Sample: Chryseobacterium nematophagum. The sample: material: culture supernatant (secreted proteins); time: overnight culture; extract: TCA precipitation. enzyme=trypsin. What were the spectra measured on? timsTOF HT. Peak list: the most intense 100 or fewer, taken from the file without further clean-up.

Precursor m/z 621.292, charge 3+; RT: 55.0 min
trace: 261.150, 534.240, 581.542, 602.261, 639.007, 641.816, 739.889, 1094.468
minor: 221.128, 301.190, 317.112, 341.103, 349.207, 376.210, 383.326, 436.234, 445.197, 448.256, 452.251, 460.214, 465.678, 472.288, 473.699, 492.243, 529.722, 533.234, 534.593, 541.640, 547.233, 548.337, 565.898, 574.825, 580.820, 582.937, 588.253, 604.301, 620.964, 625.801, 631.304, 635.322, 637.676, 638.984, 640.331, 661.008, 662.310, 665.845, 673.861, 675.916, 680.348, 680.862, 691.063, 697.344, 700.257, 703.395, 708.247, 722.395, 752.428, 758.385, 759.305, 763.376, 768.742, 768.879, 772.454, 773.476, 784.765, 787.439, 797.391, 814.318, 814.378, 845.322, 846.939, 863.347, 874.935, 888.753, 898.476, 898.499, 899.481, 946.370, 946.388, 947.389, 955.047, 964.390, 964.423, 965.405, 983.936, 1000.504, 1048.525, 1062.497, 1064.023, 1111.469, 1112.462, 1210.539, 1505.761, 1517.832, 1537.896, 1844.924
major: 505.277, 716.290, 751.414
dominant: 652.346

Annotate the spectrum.
652.346 is y6 | 751.414 is y7 | 716.290 is b6 | 505.277 is y5 | 1111.469 is b9 | 301.190 is y3 | 946.388 is b8-H2O | 964.390 is b8 | 473.699 is b8-H2O 2+ | 947.389 is b8-H2O isotope | 898.476 is y8 | 448.256 is y4 | 899.481 is y8 isotope | 1210.539 is b10 | 635.322 is y6-NH3 | 547.233 is b9-H2O 2+ | 863.347 is b7 | 376.210 is y7 2+

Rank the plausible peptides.
DKNENDFTFVFGFPGK (0.90)

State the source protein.
Dipeptidyl-peptidase (D1632_14850, A0A3M7L9F0), residues 254 to 269 (shared; other genes: 1).

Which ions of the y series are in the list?
y3, y4, y5, y6, y7 and y8.